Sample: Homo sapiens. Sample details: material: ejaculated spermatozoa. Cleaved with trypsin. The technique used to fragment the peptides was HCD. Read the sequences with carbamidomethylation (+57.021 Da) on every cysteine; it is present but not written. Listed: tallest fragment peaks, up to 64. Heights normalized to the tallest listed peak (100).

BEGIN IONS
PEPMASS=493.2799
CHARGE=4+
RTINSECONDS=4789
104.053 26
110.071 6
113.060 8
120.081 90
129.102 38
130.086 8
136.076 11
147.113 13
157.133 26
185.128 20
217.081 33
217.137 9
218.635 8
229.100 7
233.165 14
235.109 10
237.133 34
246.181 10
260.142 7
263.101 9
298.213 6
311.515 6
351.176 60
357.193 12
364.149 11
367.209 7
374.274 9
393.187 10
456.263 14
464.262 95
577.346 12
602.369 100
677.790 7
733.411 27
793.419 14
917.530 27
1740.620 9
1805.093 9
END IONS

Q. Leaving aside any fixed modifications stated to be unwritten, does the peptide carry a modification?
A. No, there is none to report.

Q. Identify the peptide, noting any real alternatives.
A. VHNLITDFLALMPMKVK
How sure: high
Runners-up: none found

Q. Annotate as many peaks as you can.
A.
- y1, 147.113
- y2, 246.181
- y3, 374.274
- y5, 602.369
- y6, 733.411
- y6 2+, 367.209
- y8, 917.530
- b2, 237.133
- b3, 351.176
- b4, 464.262
- b5, 577.346
- b7, 793.419
- y1-H2O, 129.102
- y1-NH3, 130.086
- internal LA-CO, 157.133
- internal LA, 185.128
- internal TD, 217.081
- internal MP, 229.100
- internal DF-CO, 235.109
- internal MK, 260.142
- internal DF, 263.101
- internal LAL, 298.213
- internal PMK, 357.193
- internal TDF, 364.149
- internal PMKV, 456.263
- Imm-M, 104.053
- Imm-H, 110.071
- Imm-F, 120.081